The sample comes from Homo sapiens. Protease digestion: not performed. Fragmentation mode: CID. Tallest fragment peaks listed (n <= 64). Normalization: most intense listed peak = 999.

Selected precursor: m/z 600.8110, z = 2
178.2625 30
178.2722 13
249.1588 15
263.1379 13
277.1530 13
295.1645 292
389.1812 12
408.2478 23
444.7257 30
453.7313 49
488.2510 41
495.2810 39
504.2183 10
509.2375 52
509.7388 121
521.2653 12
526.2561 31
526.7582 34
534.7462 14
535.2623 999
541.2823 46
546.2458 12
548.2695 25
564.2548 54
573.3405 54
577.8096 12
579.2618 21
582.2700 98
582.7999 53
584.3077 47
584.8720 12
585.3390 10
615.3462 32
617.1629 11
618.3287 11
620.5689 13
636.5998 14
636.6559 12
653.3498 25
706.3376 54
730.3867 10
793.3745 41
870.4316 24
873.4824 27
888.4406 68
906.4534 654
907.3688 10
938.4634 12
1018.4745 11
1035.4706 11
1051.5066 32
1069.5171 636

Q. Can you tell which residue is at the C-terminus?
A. L/I, leucine or isoleucine.

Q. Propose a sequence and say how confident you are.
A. VPYSTSASLYI
ID confidence: confident, 99%
Runners-up: none close

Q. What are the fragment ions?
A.
| m/z | ion |
|---|---|
| 295.1645 | y2 |
| 408.2478 | y3 |
| 495.2810 | y4 |
| 653.3498 | y6 |
| 548.2695 | b5 |
| 706.3376 | b7 |
| 793.3745 | b8 |
| 906.4534 | b9 |
| 1069.5171 | b10 |
| 277.1530 | y2-H2O |
| 888.4406 | b9-H2O |
| 1051.5066 | b10-H2O |

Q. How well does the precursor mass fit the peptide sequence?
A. The theoretical value, m/z 600.8110, yields a relative error of 0.0 ppm.

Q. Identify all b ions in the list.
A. b5, b7, b8, b9 and b10.